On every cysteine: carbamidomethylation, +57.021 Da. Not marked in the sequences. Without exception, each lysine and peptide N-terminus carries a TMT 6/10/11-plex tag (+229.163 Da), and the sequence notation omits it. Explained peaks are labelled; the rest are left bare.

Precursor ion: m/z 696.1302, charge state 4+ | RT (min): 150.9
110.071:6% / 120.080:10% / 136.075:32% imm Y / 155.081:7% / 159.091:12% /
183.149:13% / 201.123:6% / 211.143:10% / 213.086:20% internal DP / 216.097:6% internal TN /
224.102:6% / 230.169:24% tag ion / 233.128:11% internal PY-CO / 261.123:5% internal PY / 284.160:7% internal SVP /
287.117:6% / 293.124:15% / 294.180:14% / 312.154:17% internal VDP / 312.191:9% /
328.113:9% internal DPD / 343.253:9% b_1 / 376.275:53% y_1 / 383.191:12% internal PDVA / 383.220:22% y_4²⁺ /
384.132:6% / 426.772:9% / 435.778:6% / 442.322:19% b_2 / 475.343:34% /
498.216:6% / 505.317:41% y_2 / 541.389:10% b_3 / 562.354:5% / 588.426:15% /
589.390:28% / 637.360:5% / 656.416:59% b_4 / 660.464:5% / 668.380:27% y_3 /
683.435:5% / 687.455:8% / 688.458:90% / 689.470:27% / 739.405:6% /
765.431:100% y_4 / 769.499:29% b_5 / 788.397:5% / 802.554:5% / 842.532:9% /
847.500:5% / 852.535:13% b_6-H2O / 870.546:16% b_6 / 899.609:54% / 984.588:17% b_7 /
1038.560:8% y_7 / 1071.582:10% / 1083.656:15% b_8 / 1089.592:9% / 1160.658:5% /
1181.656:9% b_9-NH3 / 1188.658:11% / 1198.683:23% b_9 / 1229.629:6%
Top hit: LVVDLTNVDPDVAYSSVPYEK
Confidence: almost certain
Lower-ranked matches: n/a
Modified residues: only the fixed ones
Calculated monoisotopic mass: 2780.4890 Da
Error: +1.0 ppm
Explained intensity: 56%
Bonds covered: 14 of 20
Organism: Felis catus
Neutral mass: 2780.492 Da

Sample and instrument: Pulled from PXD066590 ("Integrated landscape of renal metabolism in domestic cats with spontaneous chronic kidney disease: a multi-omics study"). The biological source of the sample is Felis catus. Experimental condition: material: kidney cortex. Protease: trypsin. Instrument: Orbitrap Fusion Lumos.